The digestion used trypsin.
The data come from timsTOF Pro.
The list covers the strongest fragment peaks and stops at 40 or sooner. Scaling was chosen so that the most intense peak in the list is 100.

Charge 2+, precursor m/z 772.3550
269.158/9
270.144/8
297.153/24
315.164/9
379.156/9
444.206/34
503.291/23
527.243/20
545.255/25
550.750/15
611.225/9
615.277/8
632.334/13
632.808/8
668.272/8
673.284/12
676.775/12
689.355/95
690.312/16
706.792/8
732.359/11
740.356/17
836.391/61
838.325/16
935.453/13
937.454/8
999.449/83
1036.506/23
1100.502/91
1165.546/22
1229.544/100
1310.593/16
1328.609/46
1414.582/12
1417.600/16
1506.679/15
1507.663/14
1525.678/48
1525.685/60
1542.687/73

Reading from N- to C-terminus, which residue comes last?
The residue is arginine (R).

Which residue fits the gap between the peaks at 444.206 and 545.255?
Taking the difference yields 101.049, in agreement with threonine (T), residue mass 101.048.

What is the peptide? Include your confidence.
NTVETYM(+15.99)GELQSR 99%

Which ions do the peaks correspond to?
ion	m/z
b3-H2O+	297.153
b3+	315.164
b4+	444.206
y4+	503.291
b5-H2O+	527.243
b5+	545.255
y9++	550.750
y10++	615.277
y5+	632.334
y6+	689.355
b6-H2O+	690.312
precursor-CH4SO++	740.356
y7+	836.391
b7-NH3+	838.325
y8-CH4SO+	935.453
y8+	999.449
y9-CH4SO+	1036.506
y9+	1100.502
y10-CH4SO+	1165.546
y10+	1229.544
y11-H2O+	1310.593
y11+	1328.609

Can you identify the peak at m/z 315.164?
m/z 315.164 is b3+: the first 3 residues (NTV), charge 1+.

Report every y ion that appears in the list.
y4, y5, y6, y7, y8, y9, y10 and y11.